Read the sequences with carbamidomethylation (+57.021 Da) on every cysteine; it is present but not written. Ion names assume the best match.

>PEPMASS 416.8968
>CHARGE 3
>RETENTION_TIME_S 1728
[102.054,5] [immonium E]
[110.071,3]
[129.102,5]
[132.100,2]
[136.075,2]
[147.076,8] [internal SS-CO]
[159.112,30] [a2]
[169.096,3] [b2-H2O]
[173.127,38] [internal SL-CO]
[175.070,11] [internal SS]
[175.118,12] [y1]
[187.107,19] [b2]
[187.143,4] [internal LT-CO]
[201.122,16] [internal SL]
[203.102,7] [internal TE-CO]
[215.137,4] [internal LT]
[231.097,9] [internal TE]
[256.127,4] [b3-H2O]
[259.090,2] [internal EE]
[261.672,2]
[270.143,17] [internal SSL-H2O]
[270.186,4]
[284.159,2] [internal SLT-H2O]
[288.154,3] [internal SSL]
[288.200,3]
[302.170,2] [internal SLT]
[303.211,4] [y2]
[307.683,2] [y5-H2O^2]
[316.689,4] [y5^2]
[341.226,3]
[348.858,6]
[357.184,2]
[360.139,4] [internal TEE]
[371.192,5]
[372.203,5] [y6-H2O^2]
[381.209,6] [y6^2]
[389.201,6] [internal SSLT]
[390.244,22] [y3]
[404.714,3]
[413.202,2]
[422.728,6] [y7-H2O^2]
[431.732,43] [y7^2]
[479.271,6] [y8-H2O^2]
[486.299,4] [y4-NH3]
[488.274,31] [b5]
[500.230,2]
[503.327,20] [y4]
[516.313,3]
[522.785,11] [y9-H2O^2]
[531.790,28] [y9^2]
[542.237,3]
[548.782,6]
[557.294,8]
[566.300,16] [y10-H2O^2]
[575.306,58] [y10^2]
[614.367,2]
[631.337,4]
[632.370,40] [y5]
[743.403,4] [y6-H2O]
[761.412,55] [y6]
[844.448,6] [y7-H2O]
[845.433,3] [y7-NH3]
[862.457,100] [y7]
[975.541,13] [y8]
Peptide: VSSLTEEISKR (99%)
Molecular formula: C52H93N15O20
Calculated mass: 1247.6721 Da
Precursor error: -2.8 ppm
Explained intensity: 91%
Protein: Protein ERGIC-53 (LMAN1, P49257)
Protein's organism: Homo sapiens
Observed mass: 1247.669 Da

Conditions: Source species: Homo sapiens. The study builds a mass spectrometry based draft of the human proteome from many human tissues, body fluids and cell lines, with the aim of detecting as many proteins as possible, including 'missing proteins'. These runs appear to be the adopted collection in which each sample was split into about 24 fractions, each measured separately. Fragmentation used: HCD.